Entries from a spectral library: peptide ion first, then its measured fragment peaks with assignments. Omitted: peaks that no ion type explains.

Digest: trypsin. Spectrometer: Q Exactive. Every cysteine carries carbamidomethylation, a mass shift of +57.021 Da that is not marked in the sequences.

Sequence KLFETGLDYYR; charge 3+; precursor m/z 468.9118
102.056 7 imm. E
112.088 5 imm. R-NH3
120.081 42 imm. F
136.076 87 imm. Y
143.118 14 int. GL-CO
158.093 13 y1-NH3
159.076 4 int. TG
171.113 5 int. GL
175.119 51 y1
214.191 2 a2
224.177 2 b2-H2O
233.166 5 int. LF-CO
242.186 4 b2
249.124 6 int. FE-CO
251.103 30 int. DY-CO
261.161 3 int. LF
277.118 6 int. FE
279.098 8 int. DY
299.140 13 int. YY-CO
301.172 3 b5-H2O++
321.156 25 y2-NH3
327.135 2 int. YY
338.183 42 y2
371.244 4 b3-H2O
389.256 8 b3
435.188 3 int. FETG
484.219 3 y3-NH3
501.245 71 y3
518.294 3 b4
598.266 6 y4-H2O
599.249 10 y4-NH3
616.275 100 y4
648.375 2 a6
658.353 11 b6-H2O
676.371 10 b6
729.357 7 y5
786.379 11 y6
Probability correct: 99%